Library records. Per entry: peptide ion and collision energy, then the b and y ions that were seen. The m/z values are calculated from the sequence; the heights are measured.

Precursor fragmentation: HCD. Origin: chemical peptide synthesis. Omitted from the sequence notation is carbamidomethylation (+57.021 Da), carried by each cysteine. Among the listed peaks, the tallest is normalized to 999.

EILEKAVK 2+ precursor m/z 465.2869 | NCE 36
147.113 609 y1
243.134 509 b2
246.181 300 y2
317.218 519 y3
344.224 190 y6++
356.218 30 b3
400.766 40 y7++
445.313 549 y4
574.356 679 y5
684.393 60 b6
687.440 999 y6
800.524 40 y7

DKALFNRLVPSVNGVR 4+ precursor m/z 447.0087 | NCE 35
175.119 410 y1
223.130 20 y4++
244.129 100 b2
274.187 50 y2
282.492 10 b7+++
315.166 90 b3
331.209 330 y3
364.706 50 y7++
414.240 30 y8++
423.235 130 b7++
445.252 999 y4
447.594 20 b12+++
470.782 10 y9++
479.777 170 b8++
529.311 260 b9++
544.320 100 y5
557.334 30 y15+++
575.319 20 b5
577.838 50 b10++
621.354 100 b11++
631.352 70 y6
728.405 50 y7
845.463 20 b7
958.547 30 b8
1057.615 80 b9

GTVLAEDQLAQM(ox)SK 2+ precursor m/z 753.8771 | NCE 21
147.113 123 y1
159.076 18 b2
234.145 298 y2
258.145 491 b3
371.229 473 b4
381.180 491 y3
442.266 421 b5
509.239 614 y4
533.248 18 y9++
568.766 70 y10++
571.309 210 b6
580.276 859 y5
625.308 561 y11++
674.842 245 y12++
686.336 123 b7
693.360 333 y6
814.394 158 b8
821.419 228 y7
927.478 315 b9
936.445 543 y8
998.515 210 b10
1065.488 859 y9
1126.574 123 b11
1136.525 999 y10
1249.609 228 y11
1273.609 105 b12
1360.641 70 b13

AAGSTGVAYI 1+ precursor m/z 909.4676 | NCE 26
200.103 30 b3
287.135 60 b4
295.165 180 y2
366.202 70 y3
388.183 80 b5
445.204 250 b6
465.271 50 y4
522.292 90 y5
544.273 999 b7
615.310 979 b8
623.340 130 y6
710.372 40 y7
767.393 70 y8
778.373 529 b9
838.430 10 y9

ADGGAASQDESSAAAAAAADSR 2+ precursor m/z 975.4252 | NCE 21
175.119 70 y1
262.151 430 y2
301.114 90 b4
372.151 260 b5
377.178 380 y3
443.188 460 b6
448.215 679 y4
519.252 999 y5
530.221 210 b7
590.289 989 y6
658.279 260 b8
661.326 919 y7
710.819 10 y15++
732.363 819 y8
754.335 50 y16++
773.306 250 b9
789.853 220 y17++
803.401 619 y9
825.372 110 y18++
853.882 120 y19++
874.438 340 y10
882.393 559 y20++
902.349 260 b10
939.907 70 y21++
961.470 480 y11
989.381 200 b11
1048.502 430 y12
1076.413 140 b12
1147.450 230 b13
1177.544 300 y13
1218.487 370 b14
1289.524 400 b15
1292.571 589 y14
1360.561 410 b16
1420.630 350 y15
1431.598 410 b17
1502.635 260 b18
1507.662 649 y16
1573.672 130 b19
1578.699 210 y17
1688.699 140 b20
1775.731 20 b21

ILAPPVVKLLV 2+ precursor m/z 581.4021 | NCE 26
118.086 10 y1
227.175 270 b2
231.170 20 y2
298.213 130 b3
384.273 50 y7++
432.799 999 y8++
466.321 20 b9++
468.318 120 y9++
472.349 20 y4
571.418 20 y5
690.455 10 b7
767.539 170 y7
818.550 50 b8
864.592 360 y8
931.634 40 b9
935.629 130 y9
1044.718 20 b10
1048.713 10 y10

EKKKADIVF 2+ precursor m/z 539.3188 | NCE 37
166.086 999 y1
258.145 22 b2
265.155 433 y2
350.703 111 b6++
386.240 67 b3
407.245 122 b7++
456.779 144 b8++
514.335 44 b4
585.372 78 b5
692.398 67 y6
700.399 278 b6
813.483 566 b7
820.493 155 y7
912.551 189 b8

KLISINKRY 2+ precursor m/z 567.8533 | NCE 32
242.186 100 b2
338.182 20 y2
355.270 100 b3
390.722 50 y6++
442.302 20 b4
447.264 170 y7++
466.277 30 y3
477.316 20 b8++
503.806 90 y8++
580.320 150 y4
693.404 130 y5
780.436 809 y6
893.520 999 y7
1006.604 470 y8

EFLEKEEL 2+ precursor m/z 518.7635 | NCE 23
132.102 609 y1
261.145 60 y2
277.118 340 b2
380.708 500 y6++
390.202 80 b3
453.216 30 b7++
454.242 60 y7++
518.282 869 y4
647.325 999 y5
760.409 869 y6
776.383 40 b6
905.425 170 b7
907.477 40 y7

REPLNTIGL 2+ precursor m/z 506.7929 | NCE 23
132.102 180 y1
189.123 579 y2
286.151 40 b2
302.207 80 y3
305.669 20 b5++
356.193 490 b6++
403.255 30 y4
412.735 100 b7++
441.246 160 b8++
496.288 70 b4
517.298 10 y5
610.331 200 b5
711.378 999 b6
727.435 30 y7
824.462 729 b7
881.484 300 b8